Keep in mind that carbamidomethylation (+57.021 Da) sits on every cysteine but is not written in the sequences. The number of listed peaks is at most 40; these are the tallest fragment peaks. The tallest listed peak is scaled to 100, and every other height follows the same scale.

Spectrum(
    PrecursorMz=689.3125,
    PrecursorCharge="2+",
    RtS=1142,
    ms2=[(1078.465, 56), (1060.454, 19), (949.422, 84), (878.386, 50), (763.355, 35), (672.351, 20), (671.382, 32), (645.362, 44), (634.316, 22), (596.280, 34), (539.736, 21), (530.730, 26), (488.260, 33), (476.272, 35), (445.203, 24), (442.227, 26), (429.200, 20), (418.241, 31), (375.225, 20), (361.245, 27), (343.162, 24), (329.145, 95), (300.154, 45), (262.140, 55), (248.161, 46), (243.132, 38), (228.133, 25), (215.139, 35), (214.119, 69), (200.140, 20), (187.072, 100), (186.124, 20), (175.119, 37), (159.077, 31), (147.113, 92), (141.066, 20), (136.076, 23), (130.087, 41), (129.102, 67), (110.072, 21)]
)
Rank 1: GEIEADETDRDK
Reliability: 99%
Calculated monoisotopic mass: 1376.6056 Da
Mass error: +3.5 ppm
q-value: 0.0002
Protein match: Aspartyl/asparaginy/proline hydroxylase domain-containing protein (CELE_K09A9.6, A8WHT8)
Location: 547-558
Precursor neutral mass: 1376.610 Da
Residues the ladder does not order: G1-E2, T8-D9
Assignments: 129.102 y1-H2O, 130.087 y1-NH3, 147.113 y1, 159.077 a2, 187.072 b2, 215.139 internal EI-CO, 243.132 internal EI, 262.140 y2, 300.154 b3, 418.241 y3, 429.200 b4, 530.730 y9-H2O 2+, 539.736 y9 2+, 596.280 y10 2+, 634.316 y5, 763.355 y6, 878.386 y7, 949.422 y8, 1060.454 y9-H2O, 1078.465 y9

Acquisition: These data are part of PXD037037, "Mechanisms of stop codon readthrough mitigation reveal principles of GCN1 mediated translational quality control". The study's record names Caenorhabditis elegans and Homo sapiens. The protease used was trypsin. Spectra were recorded on Q Exactive HF using HCD fragmentation.